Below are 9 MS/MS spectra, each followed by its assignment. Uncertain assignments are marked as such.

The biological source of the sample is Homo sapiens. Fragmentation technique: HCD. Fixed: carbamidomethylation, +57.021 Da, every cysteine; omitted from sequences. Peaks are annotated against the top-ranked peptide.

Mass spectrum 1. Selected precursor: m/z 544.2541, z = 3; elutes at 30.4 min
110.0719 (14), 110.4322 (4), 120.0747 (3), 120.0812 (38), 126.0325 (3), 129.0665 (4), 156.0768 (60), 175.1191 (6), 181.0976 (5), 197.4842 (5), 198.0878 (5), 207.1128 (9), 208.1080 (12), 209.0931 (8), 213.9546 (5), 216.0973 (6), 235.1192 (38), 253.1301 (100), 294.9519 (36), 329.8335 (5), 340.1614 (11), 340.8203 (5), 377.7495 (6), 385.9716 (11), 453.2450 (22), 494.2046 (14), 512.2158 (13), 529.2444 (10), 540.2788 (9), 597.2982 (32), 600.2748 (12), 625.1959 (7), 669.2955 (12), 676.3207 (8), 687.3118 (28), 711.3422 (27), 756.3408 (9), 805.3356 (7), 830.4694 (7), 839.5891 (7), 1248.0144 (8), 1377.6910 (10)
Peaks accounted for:
ion	m/z
y1	156.0768
y2	253.1301
y3	340.1614
y4	453.2450
y5	540.2788
y6	597.2982
y7	711.3422
y2-H2O	235.1192
b2-H2O	208.1080
b2-NH3	209.0931
b5-H2O	529.2444
b6-H2O	600.2748
b7-H2O	687.3118
SQ-H2O internal	198.0878
SQ internal	216.0973
imm(H)	110.0719
imm(F)	120.0812
Proposed peptide: QPFSSASSQNGSLSPH
Conf.: fairly confident, 90%
Error: +1.3 ppm; Explained intensity: 67%; Source protein: Forkhead box protein N2 (FOXN2, P32314); Taxon: Homo sapiens; Measured neutral mass: 1629.740 Da

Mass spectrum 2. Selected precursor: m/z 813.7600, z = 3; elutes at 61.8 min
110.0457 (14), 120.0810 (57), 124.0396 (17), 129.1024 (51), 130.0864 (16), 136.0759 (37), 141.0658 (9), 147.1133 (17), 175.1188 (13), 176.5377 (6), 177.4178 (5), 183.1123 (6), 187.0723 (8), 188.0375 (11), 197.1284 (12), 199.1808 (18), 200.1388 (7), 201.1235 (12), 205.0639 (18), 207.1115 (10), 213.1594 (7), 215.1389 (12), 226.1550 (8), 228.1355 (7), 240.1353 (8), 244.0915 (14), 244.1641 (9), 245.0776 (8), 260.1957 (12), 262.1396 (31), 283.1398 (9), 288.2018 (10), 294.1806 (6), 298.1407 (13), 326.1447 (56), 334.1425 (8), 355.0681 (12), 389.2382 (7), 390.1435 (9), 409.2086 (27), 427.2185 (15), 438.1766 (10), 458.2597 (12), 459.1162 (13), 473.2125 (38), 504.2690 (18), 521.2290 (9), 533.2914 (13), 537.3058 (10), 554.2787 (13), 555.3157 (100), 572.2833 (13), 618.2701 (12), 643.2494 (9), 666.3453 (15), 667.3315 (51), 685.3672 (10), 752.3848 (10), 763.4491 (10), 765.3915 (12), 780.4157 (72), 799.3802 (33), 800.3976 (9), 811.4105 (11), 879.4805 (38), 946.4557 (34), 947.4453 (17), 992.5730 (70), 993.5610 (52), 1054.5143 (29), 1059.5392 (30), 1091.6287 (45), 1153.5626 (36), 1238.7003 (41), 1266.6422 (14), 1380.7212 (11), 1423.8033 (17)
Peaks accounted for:
ion	m/z
y1	147.1133
y2	260.1957
y3	389.2382
y4	504.2690
y5	667.3315
y6	780.4157
y7	879.4805
y8	992.5730
y9	1091.6287
y10	1238.7003
y13	1423.8033
y1-H2O	129.1024
y1-NH3	130.0864
y9-H2O^2	537.3058
b7-NH3	811.4105
LYDE internal	521.2290
imm(F)	120.0810
imm(Y)	136.0759
Proposed peptide: AWSN[Deamidated]VLRGMGGAFVLVLYDELK
Conf.: tentative, 50%
Competing matches: AWSN[Deamidated]VLRGMGGAFVLVLYDEIK - tentative, 50%
Measured neutral mass: 2438.258 Da
Likely also present: FHGILDQGEGVLIIFDEPPVDK, charge 3, m/z 813.42; its peaks: y2 262.1396, y4 458.2597, y5 555.3157, y7 799.3802, y8 946.4557, y9 1059.5392, b11 1153.5626

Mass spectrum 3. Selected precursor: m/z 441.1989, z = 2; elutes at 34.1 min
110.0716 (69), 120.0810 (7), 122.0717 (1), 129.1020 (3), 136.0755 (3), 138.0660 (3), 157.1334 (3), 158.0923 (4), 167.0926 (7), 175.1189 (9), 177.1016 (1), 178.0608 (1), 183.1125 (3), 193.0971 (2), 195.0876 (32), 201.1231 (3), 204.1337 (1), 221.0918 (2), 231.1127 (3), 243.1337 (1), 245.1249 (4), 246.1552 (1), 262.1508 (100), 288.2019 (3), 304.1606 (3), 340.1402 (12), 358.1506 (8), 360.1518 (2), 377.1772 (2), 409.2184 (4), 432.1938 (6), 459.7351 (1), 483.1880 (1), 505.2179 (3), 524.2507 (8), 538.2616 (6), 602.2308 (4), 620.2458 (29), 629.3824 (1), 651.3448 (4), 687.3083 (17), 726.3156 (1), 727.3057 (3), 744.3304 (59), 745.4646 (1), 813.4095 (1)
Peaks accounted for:
ion	m/z
y1	175.1189
y2	262.1508
y3	377.1772
y4	524.2507
y5	687.3083
y6	744.3304
b2	195.0876
b3	358.1506
b4	505.2179
b5	620.2458
y1-NH3	158.0923
y2-NH3	245.1249
y3-NH3	360.1518
y6-H2O	726.3156
y6-NH3	727.3057
b3-H2O	340.1402
b5-H2O	602.2308
a2	167.0926
precursor-H2O^2	432.1938
GY-CO internal	193.0971
GY internal	221.0918
GYFD internal	483.1880
imm(H)	110.0716
imm(F)	120.0810
imm(Y)	136.0755
Proposed peptide: HGYFDSR
Conf.: confident, 99%
Error: +0.5 ppm; Explained intensity: 89%; Source protein: Serine hydrolase-like protein 2 (SERHL2, Q9H4I8); Taxon: Homo sapiens; Measured neutral mass: 880.383 Da

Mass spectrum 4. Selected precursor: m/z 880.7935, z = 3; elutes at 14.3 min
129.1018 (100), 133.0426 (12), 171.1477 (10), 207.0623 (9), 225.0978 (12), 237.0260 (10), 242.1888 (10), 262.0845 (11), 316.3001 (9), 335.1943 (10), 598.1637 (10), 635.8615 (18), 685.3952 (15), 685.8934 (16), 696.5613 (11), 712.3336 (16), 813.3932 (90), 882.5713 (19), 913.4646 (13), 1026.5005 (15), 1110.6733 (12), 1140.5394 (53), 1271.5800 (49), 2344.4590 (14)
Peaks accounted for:
ion	m/z
y5	712.3336
y6	813.3932
y8	1026.5005
y9	1140.5394
y10	1271.5800
b2	242.1888
b8	882.5713
b10	1110.6733
b11^2	635.8615
b12^2	685.3952
TC internal	262.0845
imm(C(cam))	133.0426
b12^2 isotope	685.8934
Proposed peptide: KLKDGKLVVECVMNNVTCTRIY
Conf.: fairly confident, 90%
Error: -0.4 ppm; Explained intensity: 62%; Source protein: Fatty acid-binding protein 5 (FABP5, Q01469); Taxon: Homo sapiens; Measured neutral mass: 2639.359 Da

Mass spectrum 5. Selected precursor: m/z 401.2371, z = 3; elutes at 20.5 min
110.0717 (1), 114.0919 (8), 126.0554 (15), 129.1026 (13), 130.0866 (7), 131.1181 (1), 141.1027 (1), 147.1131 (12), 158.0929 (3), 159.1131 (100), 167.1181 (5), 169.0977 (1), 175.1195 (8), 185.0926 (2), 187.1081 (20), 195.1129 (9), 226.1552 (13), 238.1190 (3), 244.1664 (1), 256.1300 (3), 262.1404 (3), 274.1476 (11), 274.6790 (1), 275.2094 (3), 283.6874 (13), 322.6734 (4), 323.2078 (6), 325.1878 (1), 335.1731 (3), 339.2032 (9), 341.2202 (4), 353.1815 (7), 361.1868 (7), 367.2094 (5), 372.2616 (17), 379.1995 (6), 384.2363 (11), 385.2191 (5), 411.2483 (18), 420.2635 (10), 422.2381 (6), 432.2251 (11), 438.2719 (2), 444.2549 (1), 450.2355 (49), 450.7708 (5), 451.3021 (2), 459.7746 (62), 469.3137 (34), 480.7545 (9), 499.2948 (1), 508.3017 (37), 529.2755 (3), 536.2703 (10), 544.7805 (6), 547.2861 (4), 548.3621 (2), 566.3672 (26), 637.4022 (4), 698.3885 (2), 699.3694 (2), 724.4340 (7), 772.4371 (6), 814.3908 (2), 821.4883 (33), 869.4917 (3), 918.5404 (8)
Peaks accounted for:
ion	m/z
y1	147.1131
y2	275.2094
y3	372.2616
y4	469.3137
y5	566.3672
y5^2	283.6874
y6	637.4022
y7	724.4340
y8	821.4883
y8^2	411.2483
y9	918.5404
y9^2	459.7746
y10^2	508.3017
y10^3	339.2032
b2	187.1081
y1-H2O	129.1026
y1-NH3	130.0866
y4-H2O	451.3021
y9-H2O^2	450.7708
y10-H2O^2	499.2948
b2-H2O	169.0977
b6-H2O	547.2861
a2	159.1131
PP-CO internal	167.1181
PS internal	185.0926
PP internal	195.1129
PK internal	226.1552
PSA-H2O internal	238.1190
PSA internal	256.1300
PPK internal	323.2078
PPSA internal	353.1815
PPPS internal	379.1995
PPPK internal	420.2635
PPPSA internal	450.2355
Proposed peptide: SVPPPSAPPPKK
Conf.: confident, 99%
Error: +2.3 ppm; Explained intensity: 78%; Source protein: Nucleolar and coiled-body phosphoprotein 1 (NOLC1, Q14978); Taxon: Homo sapiens; Measured neutral mass: 1200.689 Da

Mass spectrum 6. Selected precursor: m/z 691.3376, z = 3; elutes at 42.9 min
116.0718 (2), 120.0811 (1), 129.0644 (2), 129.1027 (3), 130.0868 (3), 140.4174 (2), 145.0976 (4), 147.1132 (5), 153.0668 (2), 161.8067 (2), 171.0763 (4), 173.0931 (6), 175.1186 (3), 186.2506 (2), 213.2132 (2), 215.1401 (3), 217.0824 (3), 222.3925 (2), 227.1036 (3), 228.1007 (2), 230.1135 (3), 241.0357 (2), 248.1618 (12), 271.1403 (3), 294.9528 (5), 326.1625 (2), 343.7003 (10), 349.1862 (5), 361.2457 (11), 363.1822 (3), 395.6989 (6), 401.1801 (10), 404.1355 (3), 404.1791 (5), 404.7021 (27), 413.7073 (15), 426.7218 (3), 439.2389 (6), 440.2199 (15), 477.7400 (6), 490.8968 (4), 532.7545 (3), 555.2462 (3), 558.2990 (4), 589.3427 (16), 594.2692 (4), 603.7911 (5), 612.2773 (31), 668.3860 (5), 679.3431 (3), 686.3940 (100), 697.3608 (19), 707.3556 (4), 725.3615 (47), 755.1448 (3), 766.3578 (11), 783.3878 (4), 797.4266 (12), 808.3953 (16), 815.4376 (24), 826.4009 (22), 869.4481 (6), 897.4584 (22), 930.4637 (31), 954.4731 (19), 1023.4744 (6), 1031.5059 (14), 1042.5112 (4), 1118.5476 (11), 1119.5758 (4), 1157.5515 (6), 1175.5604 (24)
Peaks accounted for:
ion	m/z
y1	147.1132
y2	248.1618
y3	361.2457
y5	589.3427
y6	686.3940
y6^2	343.7003
y7	815.4376
y8	930.4637
y9	1031.5059
y10	1118.5476
y11	1175.5604
b3	401.1801
b5	555.2462
b6	612.2773
b7	725.3615
b7^2	363.1822
b8	826.4009
b8^2	413.7073
b9	897.4584
b10	954.4731
b10^2	477.7400
y1-H2O	129.1027
y1-NH3	130.0868
y2-NH3^2	116.0718
y6-H2O	668.3860
y7-H2O	797.4266
y11-H2O	1157.5515
b6-H2O	594.2692
b7-H2O	707.3556
b8-H2O	808.3953
b8-H2O^2	404.7021
b9-H2O^2	440.2199
b11-H2O	1023.4744
a9	869.4481
TA-CO internal	145.0976
TA internal	173.0931
IT internal	215.1401
TD internal	217.0824
EP internal	227.1036
TAG internal	230.1135
PPML internal	439.2389
Proposed peptide: ERDPGGITAGSTDEPPMLTK
Conf.: confident, 99%
Error: +0.9 ppm; Explained intensity: 82%; Source protein: B-cell CLL/lymphoma 7 protein family member C (BCL7C, Q8WUZ0); Taxon: Homo sapiens; Measured neutral mass: 2070.991 Da

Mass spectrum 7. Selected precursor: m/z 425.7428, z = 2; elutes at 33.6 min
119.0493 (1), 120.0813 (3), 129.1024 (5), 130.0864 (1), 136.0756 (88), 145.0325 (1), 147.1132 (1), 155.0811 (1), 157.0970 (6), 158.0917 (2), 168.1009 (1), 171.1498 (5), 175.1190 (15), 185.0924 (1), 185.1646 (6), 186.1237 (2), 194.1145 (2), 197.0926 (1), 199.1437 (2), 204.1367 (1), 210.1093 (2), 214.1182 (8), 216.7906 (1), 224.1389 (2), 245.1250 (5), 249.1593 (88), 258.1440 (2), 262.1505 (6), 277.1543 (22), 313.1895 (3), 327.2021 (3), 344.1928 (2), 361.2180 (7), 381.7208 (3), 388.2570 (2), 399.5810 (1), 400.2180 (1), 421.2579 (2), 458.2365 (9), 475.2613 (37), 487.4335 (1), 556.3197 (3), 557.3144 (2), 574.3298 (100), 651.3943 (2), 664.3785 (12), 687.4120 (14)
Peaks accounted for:
ion	m/z
y1	175.1190
y2	262.1505
y3	361.2180
y4	475.2613
y5	574.3298
y6	687.4120
b2	277.1543
y1-NH3	158.0917
y2-NH3	245.1250
y3-NH3	344.1928
y4-NH3	458.2365
y5-H2O	556.3197
a2	249.1593
VN-CO internal	186.1237
VN internal	214.1182
LVN internal	327.2021
VNVS internal	400.2180
imm(Y)	136.0756
Proposed peptide: YLVNVSR
Conf.: confident, 99%
Error: +0.2 ppm; Explained intensity: 85%; Source protein: Alpha-2,8-sialyltransferase 8E (ST8SIA5, O15466); Taxon: Homo sapiens; Measured neutral mass: 849.471 Da

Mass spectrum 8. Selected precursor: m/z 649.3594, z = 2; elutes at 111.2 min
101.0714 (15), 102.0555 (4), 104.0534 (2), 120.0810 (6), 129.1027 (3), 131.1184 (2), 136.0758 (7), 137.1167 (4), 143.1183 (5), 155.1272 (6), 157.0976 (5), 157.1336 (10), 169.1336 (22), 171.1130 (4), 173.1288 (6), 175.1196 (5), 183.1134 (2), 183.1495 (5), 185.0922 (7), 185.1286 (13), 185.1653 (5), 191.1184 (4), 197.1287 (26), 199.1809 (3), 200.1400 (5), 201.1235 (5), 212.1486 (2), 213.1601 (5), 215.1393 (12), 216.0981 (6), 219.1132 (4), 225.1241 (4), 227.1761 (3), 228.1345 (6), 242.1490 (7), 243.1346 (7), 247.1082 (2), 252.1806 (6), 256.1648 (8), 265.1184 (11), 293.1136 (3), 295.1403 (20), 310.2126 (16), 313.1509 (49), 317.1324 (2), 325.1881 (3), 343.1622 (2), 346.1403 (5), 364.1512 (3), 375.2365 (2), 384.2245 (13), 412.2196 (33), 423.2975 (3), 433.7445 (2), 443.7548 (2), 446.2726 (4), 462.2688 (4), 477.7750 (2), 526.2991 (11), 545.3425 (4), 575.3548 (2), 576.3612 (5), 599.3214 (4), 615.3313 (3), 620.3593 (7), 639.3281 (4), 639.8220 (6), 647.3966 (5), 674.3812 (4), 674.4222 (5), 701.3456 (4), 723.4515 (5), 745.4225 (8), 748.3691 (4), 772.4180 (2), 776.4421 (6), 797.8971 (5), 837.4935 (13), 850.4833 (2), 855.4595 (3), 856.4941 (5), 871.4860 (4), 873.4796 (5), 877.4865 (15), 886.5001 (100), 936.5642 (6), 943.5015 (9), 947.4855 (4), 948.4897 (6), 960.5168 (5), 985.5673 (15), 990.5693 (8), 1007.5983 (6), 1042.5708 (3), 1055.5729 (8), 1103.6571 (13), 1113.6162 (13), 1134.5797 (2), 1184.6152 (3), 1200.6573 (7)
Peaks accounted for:
ion	m/z
y1	175.1196
y3	375.2365
y4	462.2688
y5	575.3548
y6	674.4222
y8	886.5001
y8^2	443.7548
y9	985.5673
y10	1113.6162
y11	1200.6573
b2	185.0922
b3	313.1509
b4	412.2196
y7-NH3	772.4180
b3-H2O	295.1403
a2	157.0976
a4	384.2245
QVP internal	325.1881
imm(Q)	101.0714
Proposed peptide: PSQVPDVISSIR
Conf.: confident, 99%
Error: +0.4 ppm; Explained intensity: 39%; Source protein: TBC1 domain family member 4 (TBC1D4, O60343); Taxon: Homo sapiens; Measured neutral mass: 1296.704 Da

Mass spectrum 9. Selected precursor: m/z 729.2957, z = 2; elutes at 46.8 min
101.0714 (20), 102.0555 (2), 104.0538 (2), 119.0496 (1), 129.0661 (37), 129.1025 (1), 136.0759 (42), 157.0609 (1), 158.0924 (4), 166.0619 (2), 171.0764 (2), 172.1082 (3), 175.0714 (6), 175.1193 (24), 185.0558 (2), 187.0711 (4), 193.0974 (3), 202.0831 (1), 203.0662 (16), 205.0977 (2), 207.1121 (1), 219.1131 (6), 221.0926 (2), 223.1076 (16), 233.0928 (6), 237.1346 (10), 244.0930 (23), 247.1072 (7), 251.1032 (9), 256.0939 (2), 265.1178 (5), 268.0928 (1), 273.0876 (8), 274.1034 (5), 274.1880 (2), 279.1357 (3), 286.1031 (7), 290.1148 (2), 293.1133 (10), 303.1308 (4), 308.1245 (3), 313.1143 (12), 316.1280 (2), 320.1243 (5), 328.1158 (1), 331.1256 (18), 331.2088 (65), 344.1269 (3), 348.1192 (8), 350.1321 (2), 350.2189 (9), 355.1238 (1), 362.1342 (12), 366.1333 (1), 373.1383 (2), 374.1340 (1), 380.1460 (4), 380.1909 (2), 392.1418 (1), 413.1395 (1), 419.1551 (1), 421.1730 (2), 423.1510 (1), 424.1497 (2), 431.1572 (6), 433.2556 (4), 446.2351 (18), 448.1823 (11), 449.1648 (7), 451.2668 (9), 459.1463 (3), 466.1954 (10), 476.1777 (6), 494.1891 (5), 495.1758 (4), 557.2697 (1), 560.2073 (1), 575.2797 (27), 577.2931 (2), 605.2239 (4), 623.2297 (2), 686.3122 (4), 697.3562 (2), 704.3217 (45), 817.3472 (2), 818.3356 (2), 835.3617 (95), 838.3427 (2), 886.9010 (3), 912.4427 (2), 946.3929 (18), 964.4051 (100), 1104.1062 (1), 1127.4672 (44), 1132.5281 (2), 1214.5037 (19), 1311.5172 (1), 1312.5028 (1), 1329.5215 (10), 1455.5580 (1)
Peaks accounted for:
ion	m/z
y1	175.1193
y2	274.1880
y3	331.2088
y4	446.2351
y5	575.2797
y6	704.3217
y7	835.3617
y8	964.4051
y9	1127.4672
y10	1214.5037
y11	1329.5215
b2	129.0661
b3	244.0930
b4	331.1256
b5	494.1891
b6	623.2297
y1-NH3	158.0924
y5-H2O	557.2697
y6-H2O	686.3122
y7-H2O	817.3472
y7-NH3	818.3356
y8-H2O	946.3929
y11-H2O	1311.5172
y11-NH3	1312.5028
b4-H2O	313.1143
b5-H2O	476.1777
b6-H2O	605.2239
a2	101.0714
a4	303.1308
a5	466.1954
DS-CO internal	175.0714
DS-H2O internal	185.0558
AD internal	187.0711
DS internal	203.0662
SY-CO internal	223.1076
SY-H2O internal	233.0928
SY internal	251.1032
ADS-H2O internal	256.0939
YE-CO internal	265.1178
ADS internal	274.1034
YE internal	293.1133
SYE-H2O internal	362.1342
SYE internal	380.1460
DSYE internal	495.1758
imm(E)	102.0555
imm(M)	104.0538
imm(Y)	136.0759
Proposed peptide: GADSYEMEEDGVR
Conf.: confident, 99%
Error: -0.5 ppm; Explained intensity: 82%; Source protein: Epidermal growth factor receptor (EGFR, P00533); Taxon: Homo sapiens; Measured neutral mass: 1456.577 Da